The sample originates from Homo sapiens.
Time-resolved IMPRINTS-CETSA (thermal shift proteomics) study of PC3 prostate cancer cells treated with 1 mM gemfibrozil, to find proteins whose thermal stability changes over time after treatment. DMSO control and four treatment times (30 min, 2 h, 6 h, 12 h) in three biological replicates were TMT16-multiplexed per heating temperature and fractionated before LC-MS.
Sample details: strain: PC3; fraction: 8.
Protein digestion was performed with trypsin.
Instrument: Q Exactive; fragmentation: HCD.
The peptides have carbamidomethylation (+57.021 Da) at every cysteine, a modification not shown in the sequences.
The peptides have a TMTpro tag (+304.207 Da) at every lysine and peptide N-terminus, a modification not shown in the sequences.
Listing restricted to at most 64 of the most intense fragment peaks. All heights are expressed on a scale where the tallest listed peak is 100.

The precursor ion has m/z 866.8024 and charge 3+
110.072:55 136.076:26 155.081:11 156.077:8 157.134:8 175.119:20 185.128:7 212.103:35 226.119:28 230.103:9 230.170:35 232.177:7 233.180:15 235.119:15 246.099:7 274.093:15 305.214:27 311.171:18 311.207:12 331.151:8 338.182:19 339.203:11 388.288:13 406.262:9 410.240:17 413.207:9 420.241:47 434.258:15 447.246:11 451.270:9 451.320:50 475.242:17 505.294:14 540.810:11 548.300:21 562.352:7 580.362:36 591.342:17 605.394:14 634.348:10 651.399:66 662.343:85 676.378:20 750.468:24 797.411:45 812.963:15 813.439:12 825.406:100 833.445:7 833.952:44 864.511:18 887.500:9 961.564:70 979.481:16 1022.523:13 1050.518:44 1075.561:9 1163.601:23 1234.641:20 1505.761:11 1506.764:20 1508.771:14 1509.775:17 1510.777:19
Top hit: DQNYPGAIAIH[Oxidation]HPNVAEK (prob. 35%); alternatively DQNYPGAIAIHH[Oxidation]PNVAEK (prob. 35%)
Explained peaks under the best match: y(1) = 451.320 | y(2) = 580.362 | y(3) = 651.399 | y(4) = 750.468 | y(5) = 864.511 | y(6) = 961.564 | y(14) 2+ = 887.500 | b(1) = 420.241 | b(2) = 548.300 | b(3) = 662.343 | b(4) = 825.406 | b(6) = 979.481 | b(7) = 1050.518 | b(8) = 1163.601 | b(9) = 1234.641 | y(2)-H2O = 562.352 | y(7)-H2O 2+ = 540.810 | a(3) = 634.348 | a(4) = 797.411 | a(7) = 1022.523 | internal PG = 155.081 | internal AI-CO = 157.134 | internal AI = 185.128 | internal PN = 212.103 | internal PGA = 226.119 | internal HP = 235.119 | internal PNV = 311.171 | internal AIH[Oxidation] = 338.182 | internal PGAI = 339.203 | internal PGAIA = 410.240 | internal AIH[Oxidation]H = 475.242 | Imm-H = 110.072 | Imm-Y = 136.076 | intact tag = 305.214